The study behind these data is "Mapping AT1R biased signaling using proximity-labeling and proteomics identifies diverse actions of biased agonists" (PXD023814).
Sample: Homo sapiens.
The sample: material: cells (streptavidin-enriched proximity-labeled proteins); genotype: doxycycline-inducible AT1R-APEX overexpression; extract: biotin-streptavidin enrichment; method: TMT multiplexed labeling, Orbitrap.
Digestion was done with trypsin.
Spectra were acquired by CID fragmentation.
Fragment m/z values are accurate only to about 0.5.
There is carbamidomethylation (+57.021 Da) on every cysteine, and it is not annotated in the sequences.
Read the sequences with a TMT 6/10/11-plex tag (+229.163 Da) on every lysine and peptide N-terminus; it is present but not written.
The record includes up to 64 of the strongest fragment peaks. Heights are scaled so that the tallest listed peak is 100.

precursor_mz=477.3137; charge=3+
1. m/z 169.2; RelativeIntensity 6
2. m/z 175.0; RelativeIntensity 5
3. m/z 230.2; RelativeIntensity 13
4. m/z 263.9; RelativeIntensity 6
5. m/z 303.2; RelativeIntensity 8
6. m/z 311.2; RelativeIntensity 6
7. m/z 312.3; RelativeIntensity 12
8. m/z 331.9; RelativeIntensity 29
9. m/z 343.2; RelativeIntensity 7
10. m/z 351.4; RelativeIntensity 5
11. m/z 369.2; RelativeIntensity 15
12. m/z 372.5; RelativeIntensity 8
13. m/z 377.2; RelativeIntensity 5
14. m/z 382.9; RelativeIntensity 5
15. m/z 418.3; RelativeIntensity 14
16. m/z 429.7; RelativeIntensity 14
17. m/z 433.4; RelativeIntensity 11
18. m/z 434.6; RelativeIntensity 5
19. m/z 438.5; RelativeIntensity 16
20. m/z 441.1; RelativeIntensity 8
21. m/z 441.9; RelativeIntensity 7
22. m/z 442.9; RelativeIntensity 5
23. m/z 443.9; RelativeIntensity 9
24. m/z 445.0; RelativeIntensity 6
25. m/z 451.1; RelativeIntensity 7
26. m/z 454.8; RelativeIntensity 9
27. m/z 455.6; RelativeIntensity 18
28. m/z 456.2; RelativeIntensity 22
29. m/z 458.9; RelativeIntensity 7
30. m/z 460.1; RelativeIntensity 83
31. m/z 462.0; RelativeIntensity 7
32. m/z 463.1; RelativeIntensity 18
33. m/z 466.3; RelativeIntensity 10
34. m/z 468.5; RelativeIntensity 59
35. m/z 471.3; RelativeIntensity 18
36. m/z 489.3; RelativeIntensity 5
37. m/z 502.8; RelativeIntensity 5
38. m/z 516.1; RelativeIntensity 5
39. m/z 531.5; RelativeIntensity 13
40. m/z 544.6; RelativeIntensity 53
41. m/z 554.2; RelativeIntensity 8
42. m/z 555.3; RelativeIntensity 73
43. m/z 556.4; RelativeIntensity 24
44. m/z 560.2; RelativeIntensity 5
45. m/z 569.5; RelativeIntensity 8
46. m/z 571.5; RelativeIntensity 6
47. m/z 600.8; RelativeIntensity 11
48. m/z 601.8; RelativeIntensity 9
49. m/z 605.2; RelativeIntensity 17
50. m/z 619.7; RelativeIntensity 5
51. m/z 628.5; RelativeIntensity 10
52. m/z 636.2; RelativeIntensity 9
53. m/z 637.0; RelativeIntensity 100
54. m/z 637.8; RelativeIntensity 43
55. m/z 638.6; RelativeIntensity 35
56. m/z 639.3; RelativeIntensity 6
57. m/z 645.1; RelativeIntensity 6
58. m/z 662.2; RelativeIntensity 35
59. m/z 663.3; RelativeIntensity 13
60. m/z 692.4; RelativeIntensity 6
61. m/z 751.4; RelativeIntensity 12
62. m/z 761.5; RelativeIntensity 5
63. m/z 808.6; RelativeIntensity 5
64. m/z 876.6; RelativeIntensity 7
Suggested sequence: LLVPVGPRPPR
Confidence: firm, 99%
Mods: only the fixed ones
Calculated mass: 1428.9132 Da
Mass error: +4.2 ppm
Backbone bonds with an ion: 7 of 10
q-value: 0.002
From protein: 182 kDa tankyrase-1-binding protein (TNKS1BP1, Q9C0C2)
Protein's organism: Homo sapiens
Order not fixed by the main ion series: P4-V5, P7-R8
Annotated peaks: y1+ = 175.0 | y3+ = 369.2 | y8++ = 438.5 | y10++ = 544.6 | b1+ = 343.2 | b2+ = 456.2 | b3+ = 555.3 | b5+ = 751.4 | b6+ = 808.6 | b8++ = 531.5 | b10++ = 628.5 | precursor-H2O+++ = 471.3 | b3+ 13C = 556.4